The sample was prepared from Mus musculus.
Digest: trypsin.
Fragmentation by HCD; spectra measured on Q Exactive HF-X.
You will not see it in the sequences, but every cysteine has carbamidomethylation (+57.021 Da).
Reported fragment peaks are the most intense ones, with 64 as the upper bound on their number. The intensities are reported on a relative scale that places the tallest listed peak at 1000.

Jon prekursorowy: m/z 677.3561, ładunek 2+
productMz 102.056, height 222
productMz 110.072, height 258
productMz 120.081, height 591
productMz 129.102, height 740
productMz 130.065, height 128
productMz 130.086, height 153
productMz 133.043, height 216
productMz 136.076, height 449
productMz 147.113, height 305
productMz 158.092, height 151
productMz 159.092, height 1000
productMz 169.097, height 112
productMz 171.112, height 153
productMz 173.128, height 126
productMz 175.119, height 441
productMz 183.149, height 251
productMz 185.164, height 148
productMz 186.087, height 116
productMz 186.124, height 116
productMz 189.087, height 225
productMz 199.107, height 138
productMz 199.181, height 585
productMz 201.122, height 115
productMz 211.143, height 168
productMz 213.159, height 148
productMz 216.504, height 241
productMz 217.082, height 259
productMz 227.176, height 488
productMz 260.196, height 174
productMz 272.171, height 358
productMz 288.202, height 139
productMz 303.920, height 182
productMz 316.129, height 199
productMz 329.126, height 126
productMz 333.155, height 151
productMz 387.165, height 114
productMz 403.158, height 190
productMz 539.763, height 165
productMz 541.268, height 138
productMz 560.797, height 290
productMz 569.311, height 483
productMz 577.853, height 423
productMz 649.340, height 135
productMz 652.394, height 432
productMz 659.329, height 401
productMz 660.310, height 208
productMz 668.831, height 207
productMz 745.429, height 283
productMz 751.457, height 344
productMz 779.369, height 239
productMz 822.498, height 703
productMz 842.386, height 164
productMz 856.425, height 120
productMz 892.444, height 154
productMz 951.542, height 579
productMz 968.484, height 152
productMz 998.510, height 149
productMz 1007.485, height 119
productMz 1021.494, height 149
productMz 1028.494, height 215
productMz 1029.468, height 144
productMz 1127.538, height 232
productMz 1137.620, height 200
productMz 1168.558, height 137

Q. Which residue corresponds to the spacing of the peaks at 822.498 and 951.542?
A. Peak-to-peak difference 129.044; matches glutamate (E), residue mass 129.043.

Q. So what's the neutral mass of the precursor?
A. Applying (m/z − 1.00728) × 2 yields 1352.698 Da.

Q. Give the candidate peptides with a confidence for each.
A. SEWEAVNHLLR
ID confidence: high

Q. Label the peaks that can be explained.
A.
175.119 → y1
288.202 → y2
652.394 → y5
751.457 → y6
822.498 → y7
951.542 → y8
1137.620 → y9
569.311 → y9++
217.082 → b2
403.158 → b3
158.092 → y1-NH3
560.797 → y9-NH3++
189.087 → a2
668.831 → p-NH3++
387.165 → WEA internal
102.056 → Imm-E
110.072 → Imm-H
159.092 → Imm-W